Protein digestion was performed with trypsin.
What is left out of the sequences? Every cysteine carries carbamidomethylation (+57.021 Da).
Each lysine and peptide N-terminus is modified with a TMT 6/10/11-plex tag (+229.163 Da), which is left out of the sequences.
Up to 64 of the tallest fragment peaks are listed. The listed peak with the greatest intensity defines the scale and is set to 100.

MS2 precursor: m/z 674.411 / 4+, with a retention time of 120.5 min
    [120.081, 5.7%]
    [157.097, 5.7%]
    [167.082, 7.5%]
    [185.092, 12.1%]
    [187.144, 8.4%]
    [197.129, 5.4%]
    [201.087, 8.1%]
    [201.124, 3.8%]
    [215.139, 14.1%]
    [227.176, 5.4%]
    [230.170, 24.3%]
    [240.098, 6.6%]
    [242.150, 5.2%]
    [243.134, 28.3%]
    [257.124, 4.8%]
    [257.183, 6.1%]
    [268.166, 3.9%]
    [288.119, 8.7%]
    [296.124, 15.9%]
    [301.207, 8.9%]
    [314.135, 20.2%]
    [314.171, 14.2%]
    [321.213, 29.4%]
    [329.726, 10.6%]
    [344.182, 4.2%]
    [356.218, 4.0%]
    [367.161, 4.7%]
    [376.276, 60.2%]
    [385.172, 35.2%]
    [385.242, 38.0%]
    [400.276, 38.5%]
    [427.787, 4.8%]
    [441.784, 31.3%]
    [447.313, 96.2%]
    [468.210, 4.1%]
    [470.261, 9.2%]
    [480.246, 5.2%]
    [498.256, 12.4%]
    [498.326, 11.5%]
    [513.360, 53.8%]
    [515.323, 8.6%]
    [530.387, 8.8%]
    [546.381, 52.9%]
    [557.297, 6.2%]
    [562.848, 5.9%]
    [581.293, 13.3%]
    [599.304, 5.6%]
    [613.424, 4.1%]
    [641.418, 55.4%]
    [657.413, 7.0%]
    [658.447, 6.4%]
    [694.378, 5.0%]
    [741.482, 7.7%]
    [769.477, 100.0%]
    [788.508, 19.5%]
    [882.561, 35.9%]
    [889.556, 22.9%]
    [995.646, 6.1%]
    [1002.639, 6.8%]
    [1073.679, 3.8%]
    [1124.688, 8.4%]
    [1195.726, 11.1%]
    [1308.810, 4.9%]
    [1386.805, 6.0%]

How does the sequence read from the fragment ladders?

The 4+ precursor ion, m/z 674.411, has neutral mass 2693.615 Da.

The y series goes from the C-terminus, and its starting value is water plus a proton (19.018):
y1 376.276: +357.258 = K(+229.16)
y2 447.313: +71.037 = A
y3 546.381: +99.068 = V
y5 788.508: +242.127 = a gap (could be E + L/I, in either order)
y6 889.556: +101.048 = T
y7 1002.639: +113.083 = L/I
y8 1073.679: +71.040 = A
y(n) 1386.805: +313.126 = a gap that this step does not resolve
Remaining mass between the last y ion and MH+: 1307.82 = a gap that this step does not resolve

Reading from the N-terminal end, the b series starts at a proton (1.007):
b1 301.207: +300.200 = A with the terminal +229.16
b2 400.276: +99.069 = V
b3 513.360: +113.084 = L/I
b4 641.418: +128.058 = Q
b5 769.477: +128.059 = Q
b6 882.561: +113.084 = L/I
b7 995.646: +113.085 = L/I
b8 1124.688: +129.042 = E
b9 1195.726: +71.038 = A
b10 1308.810: +113.084 = L/I

That gives AVLQQLLEAL<gap 313.126>ALT<gap 242.127>VAK; these steps do not settle the rest. L is written for L/I.

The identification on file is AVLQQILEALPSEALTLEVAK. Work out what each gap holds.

The gap of 313.126 is PSE, calculated 313.127.
The gap of 242.127 is LE, calculated 242.127.
Total: 2693.598 Da calculated, 2693.615 Da from the precursor.

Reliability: 0.99
Annotation: 157.097 is int PS-CO, 167.082 is int PS-H2O, 185.092 is int PS, 187.144 is int LT-CO, 197.129 is int LT-H2O, 201.087 is int EA, 215.139 is int LT, 227.176 is int IL, 230.170 is whole tag, 242.150 is int LQ, 243.134 is int LE, 257.124 is int QQ, 288.119 is int SEA, 296.124 is int PSE-H2O, 301.207 is b1+, 314.135 is int PSE, 314.171 is int LEA, 344.182 is int TLE, 356.218 is int ILE, 376.276 is y1+, 385.172 is int PSEA, 400.276 is b2+, 447.313 is y2+, 498.256 is int PSEAL, 513.360 is b3+, 546.381 is y3+, 599.304 is int PSEALT, 613.424 is a4+, 641.418 is b4+, 657.413 is y4-H2O+, 741.482 is a5+, 769.477 is b5+, 788.508 is y5+, 882.561 is b6+, 889.556 is y6+, 995.646 is b7+, 1002.639 is y7+, 1073.679 is y8+, 1124.688 is b8+, 1195.726 is b9+, 1308.810 is b10+, 1386.805 is y11+